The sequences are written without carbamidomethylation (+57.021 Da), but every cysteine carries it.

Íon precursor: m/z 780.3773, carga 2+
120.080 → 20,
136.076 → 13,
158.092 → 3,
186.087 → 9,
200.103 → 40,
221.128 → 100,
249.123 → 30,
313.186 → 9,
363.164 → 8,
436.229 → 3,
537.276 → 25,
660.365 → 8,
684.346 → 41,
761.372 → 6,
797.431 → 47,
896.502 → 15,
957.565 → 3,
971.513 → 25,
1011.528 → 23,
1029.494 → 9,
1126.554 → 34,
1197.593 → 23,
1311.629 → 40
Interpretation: TFNADDVLFTFNR 99%
Molecular formula: C71H102N18O22; Calculated monoisotopic mass: 1558.7416 Da; Precursor error: -1.0 ppm; Intensity explained: 79%; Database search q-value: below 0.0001; Precursor neutral mass: 1558.740 Da
Peak annotations:
ion	m/z
imm(F)	120.080
y1-NH3	158.092
internal NA	186.087
a2	221.128
b2	249.123
b3	363.164
y3	436.229
y4	537.276
y5	684.346
y6	797.431
y7	896.502
y8	1011.528
y9	1126.554
y10	1197.593
y11	1311.629

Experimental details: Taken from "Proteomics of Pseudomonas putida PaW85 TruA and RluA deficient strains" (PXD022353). The sample was obtained from Pseudomonas putida KT2440. Sample conditions: strain: PaW85 (KT2440 isogenic); material: whole cells; genotype: wild type; medium: M9 glucose + casamino acids; time: mid-log phase. Digestion: trypsin. Data were collected on LTQ Orbitrap XL.